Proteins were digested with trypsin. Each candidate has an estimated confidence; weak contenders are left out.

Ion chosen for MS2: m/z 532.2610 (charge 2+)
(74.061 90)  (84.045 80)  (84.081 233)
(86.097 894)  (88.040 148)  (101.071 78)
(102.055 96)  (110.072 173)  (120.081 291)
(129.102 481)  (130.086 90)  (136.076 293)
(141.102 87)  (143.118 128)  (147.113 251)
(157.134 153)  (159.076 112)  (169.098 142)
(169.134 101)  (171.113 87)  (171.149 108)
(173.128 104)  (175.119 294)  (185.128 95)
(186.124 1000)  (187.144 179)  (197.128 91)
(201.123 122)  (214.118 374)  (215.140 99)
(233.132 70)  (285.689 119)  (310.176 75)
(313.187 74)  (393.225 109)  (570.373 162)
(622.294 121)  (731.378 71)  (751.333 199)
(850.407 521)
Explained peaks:
| m/z | ion |
|---|---|
| 175.119 | y_1 |
| 393.225 | y_3 |
| 622.294 | y_5 |
| 751.333 | y_6 |
| 850.407 | y_7 |
| 214.118 | b_2 |
| 313.187 | b_3 |
| 186.124 | a_2 |
| 84.045 | imm(E-H2O) |
| 88.040 | imm(D) |
| 102.055 | imm(E) |
| 120.081 | imm(F) |
Candidates:
1. NVVENDFAR: almost certain, 99%
Theoretical neutral mass: 1062.5094 Da; Precursor neutral mass: 1062.507 Da